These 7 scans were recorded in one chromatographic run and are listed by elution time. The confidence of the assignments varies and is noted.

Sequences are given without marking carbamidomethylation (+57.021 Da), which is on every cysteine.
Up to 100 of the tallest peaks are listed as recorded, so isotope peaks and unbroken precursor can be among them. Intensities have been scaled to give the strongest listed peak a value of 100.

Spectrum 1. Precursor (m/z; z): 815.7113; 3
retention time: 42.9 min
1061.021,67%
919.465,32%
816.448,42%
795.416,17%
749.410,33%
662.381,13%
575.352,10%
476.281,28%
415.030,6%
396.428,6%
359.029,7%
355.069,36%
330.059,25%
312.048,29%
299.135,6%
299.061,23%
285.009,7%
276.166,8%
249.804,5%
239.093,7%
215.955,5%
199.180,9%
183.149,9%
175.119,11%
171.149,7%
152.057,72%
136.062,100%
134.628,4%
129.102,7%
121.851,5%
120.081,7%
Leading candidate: ASASGSGAQVGGPISSGSS(ph)ASSVTVTR - long shot; alternatively ASASGSGAQVGGPISSGS(ph)SASSVTVTR - long shot; alternatively ASASGSGAQVGGPISS(ph)GSSASSVTVTR - long shot; alternatively ASASGSGAQVGGPIS(ph)SGSSASSVTVTR - long shot
The site of the modification is ambiguous.
Precursor neutral mass: 2444.112 Da
Annotation, assuming the first: 175.119 (y(1)) | 276.166 (y(2)) | 476.281 (y(4)) | 575.352 (y(5)) | 662.381 (y(6)) | 749.410 (y(7)) | 299.135 (b(4)-H2O)

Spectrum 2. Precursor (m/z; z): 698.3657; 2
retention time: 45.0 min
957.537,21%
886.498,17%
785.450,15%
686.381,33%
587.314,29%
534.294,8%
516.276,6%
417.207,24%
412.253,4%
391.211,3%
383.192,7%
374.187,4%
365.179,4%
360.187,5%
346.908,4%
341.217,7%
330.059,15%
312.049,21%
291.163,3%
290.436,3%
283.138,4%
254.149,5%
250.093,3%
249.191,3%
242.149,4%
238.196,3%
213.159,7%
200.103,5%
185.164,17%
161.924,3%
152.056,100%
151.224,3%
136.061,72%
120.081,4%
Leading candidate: VLQATVVAVGS(ph)GSK - likely; alternatively VLQATVVAVGSGS(ph)K - long shot
The site of the modification is ambiguous.
Precursor neutral mass: 1394.717 Da
Annotation, assuming the first: 291.163 (y(3)) | 213.159 (b(2)) | 341.217 (b(3)) | 412.253 (b(4)) | 360.187 (y(4)-H3PO4) | 417.207 (y(5)-H3PO4) | 516.276 (y(6)-H3PO4) | 587.314 (y(7)-H3PO4) | 686.381 (y(8)-H3PO4) | 785.450 (y(9)-H3PO4) | 886.498 (y(10)-H3PO4) | 957.537 (y(11)-H3PO4) | 185.164 (a(2)) | 200.103 (internal QA) | 242.149 (internal LQ)

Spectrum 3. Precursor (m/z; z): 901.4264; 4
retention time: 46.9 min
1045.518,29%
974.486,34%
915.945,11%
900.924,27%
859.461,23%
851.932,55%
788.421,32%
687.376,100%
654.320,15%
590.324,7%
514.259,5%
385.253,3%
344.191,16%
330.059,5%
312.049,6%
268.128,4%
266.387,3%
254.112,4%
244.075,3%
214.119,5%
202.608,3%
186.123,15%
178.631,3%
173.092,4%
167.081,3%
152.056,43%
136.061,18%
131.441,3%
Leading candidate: NVLS(ph)DSRPAMAPGSSHLGAPASTTTAADATPSGSLAR - long shot; alternatively NVLSDS(ph)RPAMAPGSSHLGAPASTTTAADATPSGSLAR - long shot; alternatively NVLSDSRPAMAPGSS(ph)HLGAPASTTTAADATPSGSLAR - long shot; alternatively NVLSDSRPAMAPGS(ph)SHLGAPASTTTAADATPSGSLAR - long shot
The site of the modification is ambiguous.
Precursor neutral mass: 3601.676 Da
Annotation, assuming the first: 590.324 (y(6)) | 687.376 (y(7)) | 344.191 (y(7) 2+) | 788.421 (y(8)) | 859.461 (y(9)) | 974.486 (y(10)) | 1045.518 (y(11)) | 214.119 (b(2)) | 514.259 (y(11)-H2O 2+) | 915.945 (b(19)-H3PO4 2+) | 186.123 (a(2)) | 173.092 (internal TA)

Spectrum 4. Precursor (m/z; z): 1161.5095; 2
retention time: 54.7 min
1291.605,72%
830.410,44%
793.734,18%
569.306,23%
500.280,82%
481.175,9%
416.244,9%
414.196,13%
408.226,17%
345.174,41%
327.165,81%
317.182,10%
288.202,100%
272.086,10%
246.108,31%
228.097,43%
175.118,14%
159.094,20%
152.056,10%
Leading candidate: SASVVSSDSISTSADNFS(ph)PDLR - very likely
Calculated monoisotopic mass: 2321.0060 Da | Precursor neutral mass: 2321.004 Da | Order not fixed by the main ion series: S1-S3, V5-S18, P19-D20
Annotation: 175.118 (y(1)) | 288.202 (y(2)) | 500.280 (y(4)) | 246.108 (b(3)) | 345.174 (b(4)) | 569.306 (y(5)-H3PO4) | 830.410 (y(7)-H3PO4) | 228.097 (b(3)-H2O) | 327.165 (b(4)-H2O) | 317.182 (a(4))

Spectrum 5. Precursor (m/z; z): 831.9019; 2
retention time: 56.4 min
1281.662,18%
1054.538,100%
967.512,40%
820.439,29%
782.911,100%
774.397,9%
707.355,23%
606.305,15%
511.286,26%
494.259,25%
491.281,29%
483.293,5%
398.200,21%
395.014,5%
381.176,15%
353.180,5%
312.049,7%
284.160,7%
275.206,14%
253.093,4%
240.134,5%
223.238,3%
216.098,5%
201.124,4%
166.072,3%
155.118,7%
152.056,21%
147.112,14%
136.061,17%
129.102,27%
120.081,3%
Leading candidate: SLT(ph)NLSFLTDSEKK - very likely; alternatively S(ph)LTNLSFLTDSEKK - long shot
The site of the modification is ambiguous.
Calculated monoisotopic mass: 1661.7913 Da | Precursor neutral mass: 1661.789 Da | Order not fixed by the main ion series: S1-L2, N4-L5, S11-E12
Annotation, assuming the first: 147.112 (y(1)) | 275.206 (y(2)) | 491.281 (y(4)) | 606.305 (y(5)) | 707.355 (y(6)) | 820.439 (y(7)) | 967.512 (y(8)) | 1054.538 (y(9)) | 1281.662 (y(11)) | 201.124 (b(2)) | 129.102 (y(1)-H2O) | 284.160 (b(3)-H3PO4) | 398.200 (b(4)-H3PO4) | 511.286 (b(5)-H3PO4) | 782.911 (prec-H3PO4 2+) | 120.081 (F immonium)

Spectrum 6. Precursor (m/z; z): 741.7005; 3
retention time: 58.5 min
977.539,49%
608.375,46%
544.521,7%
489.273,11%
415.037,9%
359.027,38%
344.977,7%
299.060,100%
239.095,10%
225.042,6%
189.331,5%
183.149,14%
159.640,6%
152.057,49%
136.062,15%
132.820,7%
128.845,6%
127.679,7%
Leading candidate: S(ph)PQTPSQMVPLPSANPPGPLK - long shot; alternatively SPQT(ph)PSQMVPLPSANPPGPLK - long shot; alternatively SPQTPS(ph)QMVPLPSANPPGPLK - long shot
The site of the modification is ambiguous.
Precursor neutral mass: 2222.080 Da
Annotation, assuming the first: 608.375 (y(6)) | 977.539 (y(10)) | 489.273 (y(10) 2+)

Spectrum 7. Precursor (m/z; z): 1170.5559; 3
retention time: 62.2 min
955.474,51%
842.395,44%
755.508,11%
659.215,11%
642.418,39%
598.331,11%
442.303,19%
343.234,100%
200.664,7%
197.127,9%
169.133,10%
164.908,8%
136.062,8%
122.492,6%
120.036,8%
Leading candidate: RAEQIEDINNTGTESASEEGDDS(ph)LLITVVPVK - long shot; alternatively RAEQIEDINNTGTESAS(ph)EEGDDSLLITVVPVK - long shot; alternatively RAEQIEDINNTGTES(ph)ASEEGDDSLLITVVPVK - long shot; alternatively RAEQIEDINNT(ph)GTESASEEGDDSLLITVVPVK - long shot
The site of the modification is ambiguous.
Precursor neutral mass: 3508.646 Da
Annotation, assuming the first: 343.234 (y(3)) | 442.303 (y(4)) | 642.418 (y(6)) | 755.508 (y(7)) | 598.331 (b(5)) | 842.395 (b(7)) | 955.474 (b(8)) | 169.133 (internal VP-CO) | 197.127 (internal VP)

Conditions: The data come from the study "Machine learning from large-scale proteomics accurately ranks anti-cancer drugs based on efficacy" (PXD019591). Species sampled: Homo sapiens. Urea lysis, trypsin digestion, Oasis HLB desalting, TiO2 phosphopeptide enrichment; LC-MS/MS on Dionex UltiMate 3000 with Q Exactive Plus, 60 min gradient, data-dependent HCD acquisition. Conditions of this sample: material: cancer cell line. The protein sample was treated with trypsin for digestion. The spectra were recorded on Q Exactive Plus.